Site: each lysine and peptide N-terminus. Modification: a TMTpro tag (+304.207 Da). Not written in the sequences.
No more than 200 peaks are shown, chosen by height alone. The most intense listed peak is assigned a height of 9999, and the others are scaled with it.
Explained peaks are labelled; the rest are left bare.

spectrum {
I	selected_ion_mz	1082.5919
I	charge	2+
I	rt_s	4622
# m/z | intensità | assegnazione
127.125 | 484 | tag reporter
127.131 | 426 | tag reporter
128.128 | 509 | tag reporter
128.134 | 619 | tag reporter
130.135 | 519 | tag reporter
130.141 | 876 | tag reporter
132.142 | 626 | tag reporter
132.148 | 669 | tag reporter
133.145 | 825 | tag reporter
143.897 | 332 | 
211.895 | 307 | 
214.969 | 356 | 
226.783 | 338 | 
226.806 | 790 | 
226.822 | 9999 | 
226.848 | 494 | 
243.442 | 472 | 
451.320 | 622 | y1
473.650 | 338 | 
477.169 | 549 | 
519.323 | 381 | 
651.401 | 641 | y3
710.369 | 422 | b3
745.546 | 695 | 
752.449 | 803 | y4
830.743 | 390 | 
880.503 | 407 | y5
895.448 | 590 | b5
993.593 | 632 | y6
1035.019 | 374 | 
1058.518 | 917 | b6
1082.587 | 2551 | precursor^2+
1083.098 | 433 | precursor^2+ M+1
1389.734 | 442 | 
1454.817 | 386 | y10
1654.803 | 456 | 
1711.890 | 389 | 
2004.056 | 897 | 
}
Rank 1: FEEGQYILQTAEK
Reliability: confident
Modifications: only the fixed ones; Molecular formula: C86[13C]14H156N18[15N]4O30; Calculated monoisotopic mass: 2163.1709 Da; Error: -0.8 ppm; Intensity explained: 44%; Measured neutral mass: 2163.169 Da

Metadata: The biological material was derived from Bdellovibrio bacteriovorus HD100. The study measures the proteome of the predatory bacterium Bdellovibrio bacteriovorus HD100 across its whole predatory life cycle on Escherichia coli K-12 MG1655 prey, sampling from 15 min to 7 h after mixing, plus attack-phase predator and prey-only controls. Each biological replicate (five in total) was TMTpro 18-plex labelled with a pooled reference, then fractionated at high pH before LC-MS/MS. The proteins had been digested by trypsin. Instrument used: Orbitrap Fusion Lumos.